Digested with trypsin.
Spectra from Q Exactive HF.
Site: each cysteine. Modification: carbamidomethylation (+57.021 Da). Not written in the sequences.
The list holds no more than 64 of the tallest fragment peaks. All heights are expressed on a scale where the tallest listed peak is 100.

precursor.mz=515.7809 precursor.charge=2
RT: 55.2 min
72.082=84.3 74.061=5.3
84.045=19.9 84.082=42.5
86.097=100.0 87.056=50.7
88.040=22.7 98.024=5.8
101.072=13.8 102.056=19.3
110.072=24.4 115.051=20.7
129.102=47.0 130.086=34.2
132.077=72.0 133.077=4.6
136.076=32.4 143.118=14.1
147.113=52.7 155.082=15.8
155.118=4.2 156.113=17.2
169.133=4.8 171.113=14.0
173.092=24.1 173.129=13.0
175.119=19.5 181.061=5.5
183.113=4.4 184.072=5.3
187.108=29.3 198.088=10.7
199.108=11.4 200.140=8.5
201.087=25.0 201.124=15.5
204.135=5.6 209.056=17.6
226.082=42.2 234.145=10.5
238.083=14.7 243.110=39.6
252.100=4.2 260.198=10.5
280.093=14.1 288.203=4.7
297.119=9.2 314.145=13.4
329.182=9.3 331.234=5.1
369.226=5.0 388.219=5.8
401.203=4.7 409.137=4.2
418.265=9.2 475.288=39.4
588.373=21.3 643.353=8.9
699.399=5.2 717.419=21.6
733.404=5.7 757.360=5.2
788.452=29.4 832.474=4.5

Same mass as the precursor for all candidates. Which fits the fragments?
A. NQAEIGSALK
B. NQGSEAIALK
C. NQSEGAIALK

Which one? A, NQAEIGSALK.

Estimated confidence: firm
Assignments:
86.097: Imm-L/I
147.113: y1+
87.056: a1+
129.102: y1-H2O+
84.082: Imm-K-NH3
226.082: b2-NH3+
243.110: b2+
475.288: y5+
130.086: y1-NH3+
788.452: y8+
717.419: y7+
588.373: y6+
84.045: Imm-E-H2O
102.056: Imm-E
101.072: Imm-Q
314.145: b3+
260.198: y2+
329.182: IGSA internal
297.119: b3-NH3+
418.265: y4+
699.399: y7-H2O+
331.234: y3+